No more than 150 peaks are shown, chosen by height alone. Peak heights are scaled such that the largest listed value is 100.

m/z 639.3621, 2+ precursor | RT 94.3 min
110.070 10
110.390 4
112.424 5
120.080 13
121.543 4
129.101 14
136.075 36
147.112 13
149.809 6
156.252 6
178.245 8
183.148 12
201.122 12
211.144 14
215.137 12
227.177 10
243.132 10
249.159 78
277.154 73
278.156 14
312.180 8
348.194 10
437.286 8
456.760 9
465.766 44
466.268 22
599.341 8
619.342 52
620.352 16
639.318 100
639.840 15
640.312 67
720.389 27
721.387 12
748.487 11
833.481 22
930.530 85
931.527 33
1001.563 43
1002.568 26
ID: IYAPLTPFVEK 99%
Mods: none; Chemical formula: C63H96N12O16; Monoisotopic mass: 1276.7067 Da; Mass error: +2.3 ppm; Matched intensity: 68%; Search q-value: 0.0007; Residues whose order the peaks leave open: I1-Y2, P7-E10
Identified fragments: 120.080 Imm-F, 129.101 y1-H2O, 136.075 Imm-Y, 147.112 y1, 183.148 internal PL-CO, 211.144 internal PL, 215.137 internal LT, 249.159 a2, 277.154 b2, 278.156 b2 13C, 348.194 b3, 456.760 y8-H2O 2+, 465.766 y8 2+, 466.268 y8 2+ 13C, 619.342 y5, 720.389 y6, 721.387 y6 13C, 833.481 y7, 930.530 y8, 931.527 y8 13C, 1001.563 y9, 1002.568 y9 13C

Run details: Sample details: organism: Saccharomyces cerevisiae. Digestion protease: trypsin. Method used for fragmentation: HCD.